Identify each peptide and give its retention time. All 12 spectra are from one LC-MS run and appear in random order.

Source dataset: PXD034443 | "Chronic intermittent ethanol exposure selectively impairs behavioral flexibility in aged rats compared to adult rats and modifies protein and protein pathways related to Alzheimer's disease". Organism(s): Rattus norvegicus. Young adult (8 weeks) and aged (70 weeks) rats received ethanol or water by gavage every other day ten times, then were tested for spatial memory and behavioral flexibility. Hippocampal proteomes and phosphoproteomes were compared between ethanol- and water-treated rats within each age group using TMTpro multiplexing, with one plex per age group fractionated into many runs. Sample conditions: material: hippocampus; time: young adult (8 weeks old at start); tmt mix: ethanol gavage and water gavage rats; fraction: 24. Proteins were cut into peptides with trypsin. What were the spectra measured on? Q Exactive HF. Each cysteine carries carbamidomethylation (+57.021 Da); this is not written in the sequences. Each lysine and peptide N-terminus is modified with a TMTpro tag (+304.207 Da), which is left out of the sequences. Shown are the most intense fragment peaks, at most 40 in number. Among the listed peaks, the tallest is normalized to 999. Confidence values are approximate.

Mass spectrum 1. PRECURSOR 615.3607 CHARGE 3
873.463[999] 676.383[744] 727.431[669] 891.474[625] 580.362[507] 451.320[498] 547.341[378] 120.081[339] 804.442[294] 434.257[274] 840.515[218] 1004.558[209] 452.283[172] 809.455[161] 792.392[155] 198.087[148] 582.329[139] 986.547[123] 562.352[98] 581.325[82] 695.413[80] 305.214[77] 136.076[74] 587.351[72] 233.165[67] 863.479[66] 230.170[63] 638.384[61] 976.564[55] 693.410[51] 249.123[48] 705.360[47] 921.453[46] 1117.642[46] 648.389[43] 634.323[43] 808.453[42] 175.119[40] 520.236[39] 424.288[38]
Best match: ELEQSLLFEK, very high
Marked peaks:
- 120.081: imm. F
- 305.214: intact tag
- 434.257: b1
- 451.320: y1
- 547.341: b2
- 562.352: y2-H2O
- 580.362: y2
- 648.389: a3
- 676.383: b3
- 727.431: y3
- 804.442: b4
- 840.515: y4
- 863.479: a5
- 873.463: b5-H2O
- 891.474: b5
- 976.564: a6
- 986.547: b6-H2O
- 1004.558: b6
- 1117.642: b7
RT: 81.3 min

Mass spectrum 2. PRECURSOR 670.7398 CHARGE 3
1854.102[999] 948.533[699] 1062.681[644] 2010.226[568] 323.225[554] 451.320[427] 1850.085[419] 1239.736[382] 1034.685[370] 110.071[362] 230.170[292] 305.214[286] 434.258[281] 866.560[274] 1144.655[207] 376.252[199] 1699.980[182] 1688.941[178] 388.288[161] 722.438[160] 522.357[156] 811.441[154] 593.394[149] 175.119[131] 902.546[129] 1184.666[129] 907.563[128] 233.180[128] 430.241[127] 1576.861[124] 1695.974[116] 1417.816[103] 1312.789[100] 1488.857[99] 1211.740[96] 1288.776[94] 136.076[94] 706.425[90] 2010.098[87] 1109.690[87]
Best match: EKPVPEEAAK, very high
Marked peaks:
- 305.214: intact tag
- 434.258: b1
- 451.320: y1
- 522.357: y2
- 593.394: y3
- 722.438: y4
- 866.560: b2
- 948.533: y6
- 1034.685: a4
- 1062.681: b4
- 1144.655: y8
- 1288.776: b6
- 1417.816: b7
- 1488.857: b8
RT: 39.5 min

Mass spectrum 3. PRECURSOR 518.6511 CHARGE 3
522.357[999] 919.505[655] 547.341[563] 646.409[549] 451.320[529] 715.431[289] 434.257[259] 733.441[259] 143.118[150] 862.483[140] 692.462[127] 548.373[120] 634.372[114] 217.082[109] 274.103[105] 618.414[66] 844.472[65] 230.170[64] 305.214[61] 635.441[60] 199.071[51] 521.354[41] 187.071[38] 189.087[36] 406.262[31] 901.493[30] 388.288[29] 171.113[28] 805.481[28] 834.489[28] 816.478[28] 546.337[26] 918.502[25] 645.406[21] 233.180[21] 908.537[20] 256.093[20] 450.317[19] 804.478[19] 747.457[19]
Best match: ELVSEGIAK, very high
Marked peaks:
- 143.118: internal-GI-CO
- 171.113: internal-GI
- 187.071: internal-EG
- 189.087: internal-SE-CO
- 199.071: internal-SE-H2O
- 217.082: internal-SE
- 256.093: internal-SEG-H2O
- 274.103: internal-SEG
- 305.214: intact tag
- 406.262: a1
- 434.257: b1
- 451.320: y1
- 522.357: y2
- 547.341: b2
- 618.414: a3
- 635.441: y3
- 646.409: b3
- 692.462: y4
- 715.431: b4-H2O
- 733.441: b4
- 804.478: y5-NH3
- 834.489: a5
- 844.472: b5-H2O
- 862.483: b5
- 901.493: b6-H2O
- 908.537: y6
- 919.505: b6
RT: 58.6 min

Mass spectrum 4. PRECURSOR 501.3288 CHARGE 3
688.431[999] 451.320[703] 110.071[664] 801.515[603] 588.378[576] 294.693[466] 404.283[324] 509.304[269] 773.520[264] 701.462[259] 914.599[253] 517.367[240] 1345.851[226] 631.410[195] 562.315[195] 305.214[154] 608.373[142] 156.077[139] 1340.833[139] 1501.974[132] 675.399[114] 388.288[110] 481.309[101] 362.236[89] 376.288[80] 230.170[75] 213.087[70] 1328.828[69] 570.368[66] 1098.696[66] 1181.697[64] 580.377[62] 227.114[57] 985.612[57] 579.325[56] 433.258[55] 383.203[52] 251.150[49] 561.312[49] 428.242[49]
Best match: VLNGLLHK, very high
Marked peaks:
- 110.071: imm. H
- 251.150: internal-LH
- 294.693: y2²⁺
- 305.214: intact tag
- 376.288: a1
- 404.283: b1
- 451.320: y1
- 517.367: b2
- 570.368: y2-H2O
- 588.378: y2
- 631.410: b3
- 688.431: b4
- 701.462: y3
- 773.520: a5
- 801.515: b5
- 914.599: b6
- 985.612: y6
- 1098.696: y7
- 1501.974: precursor
RT: 65.4 min

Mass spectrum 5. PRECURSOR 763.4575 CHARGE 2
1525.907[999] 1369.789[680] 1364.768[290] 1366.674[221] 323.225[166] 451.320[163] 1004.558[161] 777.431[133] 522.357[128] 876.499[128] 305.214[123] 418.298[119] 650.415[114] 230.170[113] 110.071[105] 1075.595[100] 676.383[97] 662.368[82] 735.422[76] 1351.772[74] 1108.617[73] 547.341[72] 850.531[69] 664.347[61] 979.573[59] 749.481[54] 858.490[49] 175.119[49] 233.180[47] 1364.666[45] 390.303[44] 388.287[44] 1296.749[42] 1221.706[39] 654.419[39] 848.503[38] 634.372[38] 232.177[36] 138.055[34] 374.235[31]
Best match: LEETVQAK, very high
Marked peaks:
- 305.214: intact tag
- 390.303: a1
- 418.298: b1
- 451.320: y1
- 522.357: y2
- 547.341: b2
- 650.415: y3
- 676.383: b3
- 749.481: y4
- 777.431: b4
- 848.503: a5
- 850.531: y5
- 858.490: b5-H2O
- 876.499: b5
- 979.573: y6
- 1004.558: b6
- 1075.595: b7
- 1108.617: y7
- 1525.907: precursor
RT: 49.8 min

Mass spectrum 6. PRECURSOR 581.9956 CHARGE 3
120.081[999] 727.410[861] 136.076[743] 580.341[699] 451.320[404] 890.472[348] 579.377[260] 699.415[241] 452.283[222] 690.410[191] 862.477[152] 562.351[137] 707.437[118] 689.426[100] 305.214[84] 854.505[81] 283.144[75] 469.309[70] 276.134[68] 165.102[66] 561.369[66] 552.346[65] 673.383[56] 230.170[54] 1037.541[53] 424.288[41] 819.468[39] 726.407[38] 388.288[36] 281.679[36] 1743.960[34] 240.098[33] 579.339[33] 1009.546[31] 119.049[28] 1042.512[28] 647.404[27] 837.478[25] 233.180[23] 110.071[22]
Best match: FQFYFQQK, very high
Marked peaks:
- 120.081: imm. F
- 136.076: imm. Y
- 276.134: internal-QF
- 281.679: y2-NH3²⁺
- 305.214: intact tag
- 424.288: a1
- 451.320: y1
- 452.283: b1
- 552.346: a2
- 561.369: y2-H2O
- 562.351: y2-NH3
- 579.377: y2
- 580.341: b2
- 689.426: y3-H2O
- 690.410: y3-NH3
- 699.415: a3
- 707.437: y3
- 727.410: b3
- 837.478: y4-NH3
- 854.505: y4
- 862.477: a4
- 890.472: b4
- 1009.546: a5
- 1037.541: b5
- 1743.960: precursor
RT: 79.4 min

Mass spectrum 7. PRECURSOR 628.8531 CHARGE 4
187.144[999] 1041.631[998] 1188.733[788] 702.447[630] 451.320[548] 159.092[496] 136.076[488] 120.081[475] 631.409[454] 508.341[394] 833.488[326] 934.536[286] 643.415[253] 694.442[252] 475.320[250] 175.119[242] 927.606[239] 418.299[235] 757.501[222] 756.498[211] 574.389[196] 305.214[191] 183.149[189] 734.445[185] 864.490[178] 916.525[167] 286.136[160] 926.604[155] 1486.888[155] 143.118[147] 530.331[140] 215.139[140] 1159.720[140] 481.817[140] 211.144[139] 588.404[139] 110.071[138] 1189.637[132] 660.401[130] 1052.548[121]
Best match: IGVGAMTWSPLACGIVSGK, very high
Marked peaks:
- 159.092: imm. W
- 305.214: intact tag
- 418.299: b1
- 451.320: y1
- 475.320: b2
- 508.341: y2
- 574.389: b3
- 631.409: b4
- 694.442: y4
- 702.447: b5
- 833.488: b6
- 916.525: b7-H2O
- 934.536: b7
- 1189.637: b9-H2O
RT: 95.8 min

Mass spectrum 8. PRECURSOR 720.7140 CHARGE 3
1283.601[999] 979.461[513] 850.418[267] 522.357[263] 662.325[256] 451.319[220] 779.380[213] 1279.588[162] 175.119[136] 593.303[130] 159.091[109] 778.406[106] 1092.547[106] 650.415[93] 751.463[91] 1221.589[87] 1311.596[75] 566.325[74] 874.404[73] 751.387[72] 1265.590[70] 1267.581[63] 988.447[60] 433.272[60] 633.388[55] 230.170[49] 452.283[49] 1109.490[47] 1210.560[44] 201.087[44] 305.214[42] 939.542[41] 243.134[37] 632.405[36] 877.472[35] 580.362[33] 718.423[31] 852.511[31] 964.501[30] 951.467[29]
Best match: QCWAELESTTQAK, very high
Marked peaks:
- 159.091: imm. W
- 201.087: internal-AE
- 243.134: internal-EL
- 305.214: intact tag
- 433.272: b1
- 451.319: y1
- 522.357: y2
- 593.303: b2
- 632.405: y3-H2O
- 633.388: y3-NH3
- 650.415: y3
- 751.387: a3
- 751.463: y4
- 779.380: b3
- 850.418: b4
- 852.511: y5
- 939.542: y6
- 951.467: a5
- 979.461: b5
- 1092.547: b6
- 1221.589: b7
RT: 63.7 min

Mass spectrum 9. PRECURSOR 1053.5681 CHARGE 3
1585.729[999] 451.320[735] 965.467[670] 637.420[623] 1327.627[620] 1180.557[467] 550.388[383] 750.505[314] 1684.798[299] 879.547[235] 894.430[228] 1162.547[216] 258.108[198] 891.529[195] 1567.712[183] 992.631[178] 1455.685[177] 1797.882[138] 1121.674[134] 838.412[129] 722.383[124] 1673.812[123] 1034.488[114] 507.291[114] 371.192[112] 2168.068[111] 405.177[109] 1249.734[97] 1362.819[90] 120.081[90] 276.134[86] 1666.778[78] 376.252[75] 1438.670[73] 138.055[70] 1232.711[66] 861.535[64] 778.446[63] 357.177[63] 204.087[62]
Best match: AMSQDGASQFQEVILQELELSVK, very high
Marked peaks:
- 120.081: imm. F
- 258.108: internal-QE
- 276.134: internal-QF
- 357.177: internal-QEV
- 371.192: internal-LQE
- 376.252: b1
- 405.177: internal-FQE
- 451.320: y1
- 507.291: b2
- 550.388: y2
- 637.420: y3
- 722.383: b4
- 750.505: y4
- 861.535: y5-H2O
- 879.547: y5
- 894.430: b6
- 965.467: b7
- 992.631: y6
- 1034.488: b8-H2O
- 1121.674: y7
- 1162.547: b9-H2O
- 1180.557: b9
- 1232.711: y8-NH3
- 1249.734: y8
- 1327.627: b10
- 1362.819: y9
- 1438.670: b11-NH3
- 1455.685: b11
- 1567.712: b12-NH3
- 1666.778: b13-NH3
RT: 104.9 min

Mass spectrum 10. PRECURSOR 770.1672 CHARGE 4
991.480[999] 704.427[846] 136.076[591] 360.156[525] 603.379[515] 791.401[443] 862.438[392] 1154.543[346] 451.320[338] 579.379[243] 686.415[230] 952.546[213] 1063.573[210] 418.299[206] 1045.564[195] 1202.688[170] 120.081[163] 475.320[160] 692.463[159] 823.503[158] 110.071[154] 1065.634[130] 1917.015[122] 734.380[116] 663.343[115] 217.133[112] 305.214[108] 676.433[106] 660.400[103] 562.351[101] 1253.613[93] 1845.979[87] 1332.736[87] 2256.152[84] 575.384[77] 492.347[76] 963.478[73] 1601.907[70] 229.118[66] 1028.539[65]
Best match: LGQTPFDVADEGLVEHLEMLQK, very high
Marked peaks:
- 110.071: imm. H
- 120.081: imm. F
- 229.118: internal-VE
- 305.214: intact tag
- 360.156: internal-PFD
- 418.299: b1
- 451.320: y1
- 475.320: b2
- 562.351: y2-NH3
- 575.384: a3
- 579.379: y2
- 603.379: b3
- 676.433: a4
- 686.415: b4-H2O
- 692.463: y3
- 704.427: b4
- 823.503: y4
- 952.546: y5
- 1045.564: b7-H2O
- 1063.573: b7
- 1065.634: y6
- 1202.688: y7
RT: 96.1 min

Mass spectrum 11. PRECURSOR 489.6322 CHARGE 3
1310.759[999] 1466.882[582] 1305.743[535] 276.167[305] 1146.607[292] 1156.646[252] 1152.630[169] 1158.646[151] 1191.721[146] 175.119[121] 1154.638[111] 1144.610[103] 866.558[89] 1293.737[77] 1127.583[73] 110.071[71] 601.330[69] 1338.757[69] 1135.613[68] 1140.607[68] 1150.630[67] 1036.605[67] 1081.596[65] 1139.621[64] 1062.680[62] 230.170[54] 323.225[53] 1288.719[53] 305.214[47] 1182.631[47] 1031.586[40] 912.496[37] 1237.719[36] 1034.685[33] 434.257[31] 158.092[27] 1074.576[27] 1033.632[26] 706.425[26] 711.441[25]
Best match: EKPVETR, very high
Marked peaks:
- 158.092: y1-NH3
- 175.119: y1
- 276.167: y2
- 305.214: intact tag
- 434.257: b1
- 601.330: y5
- 866.558: b2
- 1033.632: y6
- 1034.685: a4
- 1062.680: b4
- 1191.721: b5
- 1466.882: precursor
RT: 26.8 min

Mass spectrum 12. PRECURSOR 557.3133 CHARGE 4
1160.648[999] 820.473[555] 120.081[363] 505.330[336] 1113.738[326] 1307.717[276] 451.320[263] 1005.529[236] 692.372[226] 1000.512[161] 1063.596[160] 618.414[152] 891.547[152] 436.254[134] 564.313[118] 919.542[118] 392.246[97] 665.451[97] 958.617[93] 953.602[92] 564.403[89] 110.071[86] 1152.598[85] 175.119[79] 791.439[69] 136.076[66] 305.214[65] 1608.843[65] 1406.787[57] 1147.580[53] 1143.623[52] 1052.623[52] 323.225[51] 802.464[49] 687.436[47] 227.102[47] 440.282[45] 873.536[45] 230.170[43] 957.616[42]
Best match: MQQVESSLQPETLK, very high
Marked peaks:
- 305.214: intact tag
- 436.254: b1
- 451.320: y1
- 564.313: b2
- 564.403: y2
- 665.451: y3
- 692.372: b3
- 791.439: b4
- 873.536: y5-H2O
- 891.547: y5
RT: 70.1 min